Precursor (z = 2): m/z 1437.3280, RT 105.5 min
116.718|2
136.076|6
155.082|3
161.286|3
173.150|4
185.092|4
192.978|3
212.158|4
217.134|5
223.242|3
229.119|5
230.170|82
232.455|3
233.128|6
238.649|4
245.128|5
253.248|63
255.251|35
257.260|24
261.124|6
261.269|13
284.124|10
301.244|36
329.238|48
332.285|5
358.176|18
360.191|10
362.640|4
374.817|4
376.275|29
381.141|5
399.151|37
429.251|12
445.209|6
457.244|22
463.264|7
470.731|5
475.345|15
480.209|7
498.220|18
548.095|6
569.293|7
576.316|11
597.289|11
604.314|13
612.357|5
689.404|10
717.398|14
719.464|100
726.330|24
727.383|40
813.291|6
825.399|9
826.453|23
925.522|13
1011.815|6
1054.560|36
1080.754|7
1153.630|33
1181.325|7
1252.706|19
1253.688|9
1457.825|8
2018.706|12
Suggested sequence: [TMT6plex]-VPGEDVVEVVVSPPYVFLPFVK[TMT6plex] (firm)
Modifications: a TMT 6/10/11-plex tag on the N-terminus and a TMT 6/10/11-plex tag on K22
Monoisotopic mass: 2872.6396 Da
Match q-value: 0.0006
Residues whose order the peaks leave open: P2-E4, V11-L18, P19-F20
Labelled peaks: imm. Y 136.08, internal-PG 155.08, internal-SP 185.09, internal-PF-CO 217.13, internal-VE 229.12, tag ion 230.17, internal-PY-CO 233.13, internal-PF 245.13, internal-PY 261.12, internal-PGE 284.12, a1 301.24, b1 329.24, internal-PPY 358.18, internal-PYV 360.19, y1 376.28, internal-PGED 399.15, internal-SPPY 445.21, internal-PPYV 457.24, y2 475.35, internal-PGEDV 498.22, internal-PGEDVV 597.29, internal-PPYVF 604.31, b4 612.36, internal-PPYVFL 717.40, y4 719.46, b5 727.38, b6 826.45, b7 925.52, b8 1054.56, b9 1153.63, b10 1252.71

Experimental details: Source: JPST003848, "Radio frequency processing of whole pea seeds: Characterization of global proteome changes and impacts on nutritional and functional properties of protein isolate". Sample from Lathyrus oleraceus subsp. oleraceus. Recorded for this sample: material: seed protein isolate. Enzyme used for proteolysis: trypsin. Source instrument: Q Exactive.